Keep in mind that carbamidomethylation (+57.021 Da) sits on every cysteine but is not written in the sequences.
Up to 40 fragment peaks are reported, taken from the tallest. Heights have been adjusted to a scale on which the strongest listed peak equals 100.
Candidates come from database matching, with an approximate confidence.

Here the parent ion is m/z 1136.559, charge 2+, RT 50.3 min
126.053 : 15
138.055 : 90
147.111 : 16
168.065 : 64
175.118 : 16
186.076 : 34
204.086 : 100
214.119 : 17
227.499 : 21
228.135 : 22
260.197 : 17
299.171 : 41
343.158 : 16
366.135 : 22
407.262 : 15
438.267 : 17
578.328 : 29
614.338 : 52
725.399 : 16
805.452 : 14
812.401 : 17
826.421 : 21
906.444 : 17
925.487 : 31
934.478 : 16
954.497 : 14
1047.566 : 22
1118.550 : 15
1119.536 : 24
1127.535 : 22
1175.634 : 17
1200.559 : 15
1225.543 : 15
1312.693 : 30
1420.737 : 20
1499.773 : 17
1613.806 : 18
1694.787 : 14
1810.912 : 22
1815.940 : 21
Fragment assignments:
147.11: y1 +K
260.20: y2 +I
407.26: y3 +F
578.33: y5 +GN
805.45: y7 +NI
934.48: y8 +E
1047.57: y9 +L
1175.63: y10 +Q
1312.69: y11 +H
1613.81: y13 +N[Deamidated]W
214.12: b2 +VN
343.16: b3 +E
1225.54: b10
1694.79: b14
1127.54: prec-H2O^2+
Peptide call: VNESTQN[Deamidated]WHQLENIGNFIK
Confidence: tentative
Lower-ranked matches: VNESTQNWHQLENIGNFIK at M+1 [doubtful]
Protein's organism: Bos taurus | Neutral mass: 2271.103 Da

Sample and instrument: The biological material was derived from Bos taurus. Experimental condition: strain: Holstein; material: rumen epithelium. The proteins underwent trypsin digestion. Fragmentation was carried out by HCD, with Q Exactive HF as the instrument.